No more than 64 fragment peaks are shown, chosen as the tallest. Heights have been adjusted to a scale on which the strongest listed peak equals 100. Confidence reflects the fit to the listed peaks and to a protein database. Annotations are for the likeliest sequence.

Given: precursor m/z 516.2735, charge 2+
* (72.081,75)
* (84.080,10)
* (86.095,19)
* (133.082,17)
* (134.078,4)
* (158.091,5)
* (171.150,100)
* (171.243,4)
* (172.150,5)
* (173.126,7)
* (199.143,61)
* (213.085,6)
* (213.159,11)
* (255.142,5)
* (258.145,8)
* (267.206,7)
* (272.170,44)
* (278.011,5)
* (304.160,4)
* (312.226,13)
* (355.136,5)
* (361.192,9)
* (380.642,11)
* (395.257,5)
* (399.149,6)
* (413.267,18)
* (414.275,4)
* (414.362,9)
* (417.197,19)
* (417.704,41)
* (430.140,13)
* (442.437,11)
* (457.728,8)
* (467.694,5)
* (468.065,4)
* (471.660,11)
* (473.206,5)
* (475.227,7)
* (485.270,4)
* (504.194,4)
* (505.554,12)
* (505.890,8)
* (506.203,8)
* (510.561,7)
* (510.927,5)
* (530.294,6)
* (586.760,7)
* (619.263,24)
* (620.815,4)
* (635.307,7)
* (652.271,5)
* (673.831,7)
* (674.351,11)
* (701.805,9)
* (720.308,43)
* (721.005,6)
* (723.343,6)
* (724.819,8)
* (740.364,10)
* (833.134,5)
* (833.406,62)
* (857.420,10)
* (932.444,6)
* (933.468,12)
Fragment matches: 72.081 (immonium V) | 86.095 (immonium L/I) | 158.091 (y1-17) | 171.150 (a2) | 199.143 (b2) | 213.159 (int VI) | 304.160 (y2) | 312.226 (b3) | 395.257 (b4-18) | 413.267 (b4) | 417.197 (y7^2) | 457.728 (y8-18^2) | 619.263 (y5) | 720.308 (y6) | 833.406 (y7) | 857.420 (b8)
Putative peptide: VVITEEGER
Confidence: 95%
Mods: none
Calculated monoisotopic mass: 1030.5295 Da
Error: +2.9 ppm
Share of listed intensity explained: 53%
Backbone bonds with an ion: 5 of 8
Precursor neutral mass: 1030.532 Da

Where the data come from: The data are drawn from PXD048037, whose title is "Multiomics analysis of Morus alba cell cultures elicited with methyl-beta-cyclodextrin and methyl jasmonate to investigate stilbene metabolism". Sample from Morus alba. Recorded for this sample: material: suspension culture cells; extract: total protein, phenol extraction, tryptic digest. enzyme=trypsin. The instrument was 6550 iFunnel Q-TOF LC/MS, and the fragmentation method was CID.